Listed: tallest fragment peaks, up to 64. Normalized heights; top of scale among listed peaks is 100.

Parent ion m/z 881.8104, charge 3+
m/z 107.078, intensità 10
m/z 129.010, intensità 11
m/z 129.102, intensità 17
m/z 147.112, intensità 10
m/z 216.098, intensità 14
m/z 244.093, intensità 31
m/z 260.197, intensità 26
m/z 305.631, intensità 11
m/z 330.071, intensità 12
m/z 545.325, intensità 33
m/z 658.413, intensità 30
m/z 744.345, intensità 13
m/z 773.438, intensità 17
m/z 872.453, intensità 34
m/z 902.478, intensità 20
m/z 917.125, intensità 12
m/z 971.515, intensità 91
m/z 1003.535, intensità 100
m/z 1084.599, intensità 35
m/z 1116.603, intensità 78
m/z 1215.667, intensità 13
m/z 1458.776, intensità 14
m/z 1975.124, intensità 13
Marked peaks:
1003.535  y9+
971.515  b9+
1116.603  y10+
1084.599  b10+
872.453  b8+
545.325  y5+
244.093  GGE internal
658.413  y6+
260.197  y2+
902.478  y8+
773.438  y7+
129.102  y1-H2O+
1458.776  y14+
216.098  TGG internal
1215.667  y11+
147.112  y1+
Candidates:
- KAMLEDIAVLTGGEVITEDLGLDLK [confident, 99%]
Modifications: none; From protein: Chaperonin GroEL (groEL, P28598); Measured neutral mass: 2642.409 Da

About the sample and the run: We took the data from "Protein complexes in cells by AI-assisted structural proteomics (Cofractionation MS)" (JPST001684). The sample was obtained from Bacillus subtilis subsp. subtilis str. 168. Sample details: strain: 168. Cleaved with trypsin. Measurements were performed with Q Exactive as the instrument.